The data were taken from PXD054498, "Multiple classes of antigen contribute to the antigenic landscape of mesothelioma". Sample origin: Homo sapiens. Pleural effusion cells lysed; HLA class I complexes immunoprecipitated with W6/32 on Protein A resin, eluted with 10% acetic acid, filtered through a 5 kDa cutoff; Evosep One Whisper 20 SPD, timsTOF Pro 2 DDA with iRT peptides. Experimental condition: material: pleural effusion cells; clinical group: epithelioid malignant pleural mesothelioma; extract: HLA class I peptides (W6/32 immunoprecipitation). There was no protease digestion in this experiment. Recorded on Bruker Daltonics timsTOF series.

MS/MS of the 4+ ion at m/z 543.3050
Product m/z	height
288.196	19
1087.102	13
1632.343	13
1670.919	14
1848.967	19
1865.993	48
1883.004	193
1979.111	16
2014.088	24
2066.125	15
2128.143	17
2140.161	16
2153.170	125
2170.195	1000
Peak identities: 2170.195 (parent), 1883.004 (b15), 1865.993 (b15-NH3), 288.196 (y2), 1979.111 (b16-NH3), 2066.125 (y16-NH3), 1670.919 (b13)
Shortlist:
1. SSIRHMIRKNKYRPDLR	60%
2. anything else	40%
Measured neutral mass: 2169.191 Da